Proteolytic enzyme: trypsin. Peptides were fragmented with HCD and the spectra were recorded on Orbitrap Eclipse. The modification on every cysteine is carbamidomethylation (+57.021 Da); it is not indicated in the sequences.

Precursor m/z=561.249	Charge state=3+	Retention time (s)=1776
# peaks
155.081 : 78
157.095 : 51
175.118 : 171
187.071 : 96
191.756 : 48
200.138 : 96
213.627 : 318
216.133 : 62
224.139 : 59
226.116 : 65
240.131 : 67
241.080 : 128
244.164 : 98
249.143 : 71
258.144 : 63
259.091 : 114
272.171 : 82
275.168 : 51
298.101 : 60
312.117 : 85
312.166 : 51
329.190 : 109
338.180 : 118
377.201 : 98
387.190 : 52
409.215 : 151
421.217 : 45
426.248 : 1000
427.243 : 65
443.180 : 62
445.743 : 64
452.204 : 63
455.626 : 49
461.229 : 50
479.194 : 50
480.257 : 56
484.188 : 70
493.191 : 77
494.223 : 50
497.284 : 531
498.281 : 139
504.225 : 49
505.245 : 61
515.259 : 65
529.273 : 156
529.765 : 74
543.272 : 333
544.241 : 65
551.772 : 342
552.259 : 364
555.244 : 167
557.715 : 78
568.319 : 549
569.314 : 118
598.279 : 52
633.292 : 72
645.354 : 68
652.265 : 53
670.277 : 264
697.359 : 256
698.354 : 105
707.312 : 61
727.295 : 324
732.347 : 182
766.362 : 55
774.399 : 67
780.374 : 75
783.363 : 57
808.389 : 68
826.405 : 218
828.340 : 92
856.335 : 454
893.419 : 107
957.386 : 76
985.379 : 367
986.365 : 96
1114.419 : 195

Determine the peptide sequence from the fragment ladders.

Precursor m/z 561.249 at 3+ works out to 1680.725 Da neutral mass.

y series read C-terminus first; origin at water plus a proton (19.018):
y1 175.118: +156.100 = R
y2 272.171: +97.053 = P
y3 329.190: +57.019 = G
y4 426.248: +97.058 = P
y5 497.284: +71.036 = A
y6 568.319: +71.035 = A
y7 697.359: +129.040 = E
y8 826.405: +129.046 = E
End of the y ladder to MH+: 855.33 = an unresolved gap

b ions, from the N-terminus, starting at a proton (1.007):
b? 555.244: +554.237 = an unresolved gap
b? 670.277: +115.033 = D
b? 727.295: +57.018 = G
b? 856.335: +129.040 = E
b? 985.379: +129.044 = E
b? 1114.419: +129.040 = E

Partial sequence: (554.237 Da)DGEEEAAPGPR.

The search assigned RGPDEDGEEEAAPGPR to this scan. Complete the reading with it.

RGPDE weighs 554.245, for the gap of 554.237.
Total: 1680.734 Da calculated, 1680.725 Da from the precursor.

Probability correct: 99%
Identified fragments: y4 426.248, y6 568.319, y5 497.284, b8 856.335, b9 985.379, b7 727.295, y4^2+ 213.627, b6 670.277, y7 697.359, y8 826.405, b10 1114.419, y1 175.118, b5 555.244, y4-NH3 409.215, internal EE-H2O 241.080, internal EE 259.091, y3 329.190, internal GE 187.071, a8 828.340, y2 272.171, b10^2+ 557.715, internal GP 155.081, b9^2+ 493.191, a9 957.386, y5^2+ 249.143, b9-H2O^2+ 484.188, y8-H2O 808.389, internal AAP 240.131, internal APG 226.116, y5-NH3 480.257, b6-H2O 652.265, y3-NH3 312.166